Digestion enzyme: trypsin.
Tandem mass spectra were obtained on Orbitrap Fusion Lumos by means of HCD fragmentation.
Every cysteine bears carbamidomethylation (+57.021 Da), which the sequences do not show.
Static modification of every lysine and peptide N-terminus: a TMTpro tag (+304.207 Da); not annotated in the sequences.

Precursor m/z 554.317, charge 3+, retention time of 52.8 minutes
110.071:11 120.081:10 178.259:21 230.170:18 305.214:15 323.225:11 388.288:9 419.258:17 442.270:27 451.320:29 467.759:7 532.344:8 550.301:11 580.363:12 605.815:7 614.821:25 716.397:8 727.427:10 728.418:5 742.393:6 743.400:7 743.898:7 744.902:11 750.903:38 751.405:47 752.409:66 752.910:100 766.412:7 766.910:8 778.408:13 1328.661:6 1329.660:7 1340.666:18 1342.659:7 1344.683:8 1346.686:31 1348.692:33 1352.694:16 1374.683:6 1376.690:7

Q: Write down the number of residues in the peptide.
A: 8 residues long.

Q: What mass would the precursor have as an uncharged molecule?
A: First m/z − 1.00728, then × 3: 1659.929 Da.

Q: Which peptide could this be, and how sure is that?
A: NMLDRFEK 0.99

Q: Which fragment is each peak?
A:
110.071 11 unassigned
120.081 10 immonium F
178.259 21 unassigned
230.170 18 unassigned
305.214 15 tag ion
323.225 11 unassigned
388.288 9 unassigned
419.258 17 b1
442.270 27 y4^2
451.320 29 y1
467.759 7 b5^2
532.344 8 unassigned
550.301 11 b2
580.363 12 y2
605.815 7 b7^2
614.821 25 unassigned
716.397 8 unassigned
727.427 10 y3
728.418 5 unassigned
742.393 6 unassigned
743.400 7 unassigned
743.898 7 unassigned
744.902 11 unassigned
750.903 38 unassigned
751.405 47 unassigned
752.409 66 unassigned
752.910 100 unassigned
766.412 7 unassigned
766.910 8 unassigned
778.408 13 b4
1328.661 6 unassigned
1329.660 7 unassigned
1340.666 18 unassigned
1342.659 7 unassigned
1344.683 8 unassigned
1346.686 31 unassigned
1348.692 33 unassigned
1352.694 16 unassigned
1374.683 6 unassigned
1376.690 7 unassigned

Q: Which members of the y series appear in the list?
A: y1, y2, y3 and y4.